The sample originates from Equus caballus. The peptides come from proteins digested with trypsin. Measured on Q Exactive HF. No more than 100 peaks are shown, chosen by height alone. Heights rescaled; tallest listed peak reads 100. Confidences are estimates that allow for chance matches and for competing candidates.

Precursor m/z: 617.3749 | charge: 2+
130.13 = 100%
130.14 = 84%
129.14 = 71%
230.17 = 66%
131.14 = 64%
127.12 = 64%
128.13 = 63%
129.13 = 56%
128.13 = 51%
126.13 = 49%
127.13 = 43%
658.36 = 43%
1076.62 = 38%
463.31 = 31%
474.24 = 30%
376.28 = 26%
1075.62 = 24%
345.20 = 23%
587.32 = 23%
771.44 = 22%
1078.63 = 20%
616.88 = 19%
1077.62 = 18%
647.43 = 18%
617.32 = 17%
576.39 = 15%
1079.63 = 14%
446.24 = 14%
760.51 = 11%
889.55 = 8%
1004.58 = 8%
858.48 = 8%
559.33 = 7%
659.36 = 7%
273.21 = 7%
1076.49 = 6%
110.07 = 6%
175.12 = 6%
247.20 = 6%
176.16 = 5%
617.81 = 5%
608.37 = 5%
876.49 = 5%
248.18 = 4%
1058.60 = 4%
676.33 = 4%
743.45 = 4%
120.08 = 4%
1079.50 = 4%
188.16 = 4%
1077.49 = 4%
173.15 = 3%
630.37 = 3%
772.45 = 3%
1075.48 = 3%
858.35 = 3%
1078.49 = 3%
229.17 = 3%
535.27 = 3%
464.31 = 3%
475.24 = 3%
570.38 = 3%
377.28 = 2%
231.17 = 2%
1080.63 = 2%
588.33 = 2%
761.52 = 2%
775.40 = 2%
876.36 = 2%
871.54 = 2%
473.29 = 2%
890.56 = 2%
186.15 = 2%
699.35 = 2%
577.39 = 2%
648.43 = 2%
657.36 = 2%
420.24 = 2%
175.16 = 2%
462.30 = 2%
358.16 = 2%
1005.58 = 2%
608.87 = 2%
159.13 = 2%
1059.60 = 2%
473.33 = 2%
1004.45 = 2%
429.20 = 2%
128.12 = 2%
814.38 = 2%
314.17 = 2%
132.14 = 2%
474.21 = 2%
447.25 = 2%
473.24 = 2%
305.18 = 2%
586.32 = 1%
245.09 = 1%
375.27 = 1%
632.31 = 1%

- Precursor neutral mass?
  The neutral mass is 1232.735 Da, from (m/z − 1.00728) × 2.

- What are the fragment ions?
  126.13 = tag reporter | 127.12 = tag reporter | 127.13 = tag reporter | 128.12 = tag reporter | 128.13 = tag reporter | 128.13 = tag reporter | 129.13 = tag reporter | 129.14 = tag reporter | 130.13 = tag reporter | 130.14 = tag reporter | 131.14 = tag reporter | 132.14 = tag reporter M+1 | 230.17 = cleaved tag | 231.17 = cleaved tag M+1 | 314.17 = ELA internal | 345.20 = b(1) | 376.28 = y(1) | 377.28 = y(1) M+1 | 446.24 = a(2) | 447.25 = a(2) M+1 | 463.31 = y(2) | 464.31 = y(2) M+1 | 474.24 = b(2) | 475.24 = b(2) M+1 | 559.33 = a(3) | 576.39 = y(3) | 577.39 = y(3) M+1 | 587.32 = b(3) | 588.33 = b(3) M+1 | 608.37 = p-H2O 2+ | 608.87 = p-H2O 2+ M+1 | 630.37 = a(4) | 647.43 = y(4) | 648.43 = y(4) M+1 | 658.36 = b(4) | 659.36 = b(4) M+1 | 743.45 = a(5) | 760.51 = y(5) | 761.52 = y(5) M+1 | 771.44 = b(5) | 772.45 = b(5) M+1 | 858.48 = b(6) | 871.54 = y(6)-H2O | 889.55 = y(6) | 890.56 = y(6) M+1

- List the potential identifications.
  [TMT6plex]-DELAISK[TMT6plex] (99%)

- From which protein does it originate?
  B-cell receptor-associated protein (BCAP31, A0A3Q2HD05), residues 213 to 219.